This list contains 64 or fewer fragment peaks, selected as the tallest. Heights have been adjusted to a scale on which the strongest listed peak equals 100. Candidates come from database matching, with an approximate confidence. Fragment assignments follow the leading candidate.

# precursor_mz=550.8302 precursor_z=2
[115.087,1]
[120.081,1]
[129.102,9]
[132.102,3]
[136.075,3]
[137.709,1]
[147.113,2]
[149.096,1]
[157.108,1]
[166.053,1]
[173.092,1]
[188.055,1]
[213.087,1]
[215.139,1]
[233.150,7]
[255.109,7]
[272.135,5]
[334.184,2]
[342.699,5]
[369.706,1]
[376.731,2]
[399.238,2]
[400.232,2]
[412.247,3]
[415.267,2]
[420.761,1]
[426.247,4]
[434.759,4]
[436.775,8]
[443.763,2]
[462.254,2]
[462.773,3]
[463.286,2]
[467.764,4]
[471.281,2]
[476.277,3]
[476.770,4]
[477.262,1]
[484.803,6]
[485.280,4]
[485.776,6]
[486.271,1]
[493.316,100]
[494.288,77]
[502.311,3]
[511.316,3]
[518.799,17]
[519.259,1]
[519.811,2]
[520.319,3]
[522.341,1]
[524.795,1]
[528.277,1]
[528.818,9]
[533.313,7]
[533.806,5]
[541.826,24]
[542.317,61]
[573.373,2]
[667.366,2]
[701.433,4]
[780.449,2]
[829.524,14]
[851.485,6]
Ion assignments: [(132.102, "y1"), (233.150, "y2"), (573.373, "y5"), (701.433, "y6"), (829.524, "y7"), (415.267, "y7^2"), (493.316, "y8^2"), (272.135, "b2"), (400.232, "b3"), (342.699, "b5^2"), (399.238, "b6^2"), (434.759, "b7^2"), (485.280, "b8^2"), (215.139, "y2-H2O"), (484.803, "y8-NH3^2"), (255.109, "b2-NH3"), (667.366, "b5-NH3"), (334.184, "b5-NH3^2"), (780.449, "b6-NH3"), (851.485, "b7-NH3"), (426.247, "b7-NH3^2"), (476.277, "b8-H2O^2"), (476.770, "b8-NH3^2"), (541.826, "parent-H2O^2"), (542.317, "parent-NH3^2"), (173.092, "internal-AT")]
Assignment: DRKQRLATL [near certain, 99%]
Modifications: none
Chemical formula: C46H85N17O14
Theoretical neutral mass: 1099.6462 Da
Error: -0.3 ppm
Backbone bonds with an ion: 8 of 8
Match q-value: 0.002
Residues the ladder does not order: none

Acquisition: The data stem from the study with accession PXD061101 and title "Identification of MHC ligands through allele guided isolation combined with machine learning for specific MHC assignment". The sample was obtained from Homo sapiens. Recorded for this sample: strain: LP-1; material: cell line MHC class I immunopeptides; extract: 50% acetonitrile C18 elution. Enzyme: none (no digestion step). MS instrument: Q Exactive | fragmentation: HCD.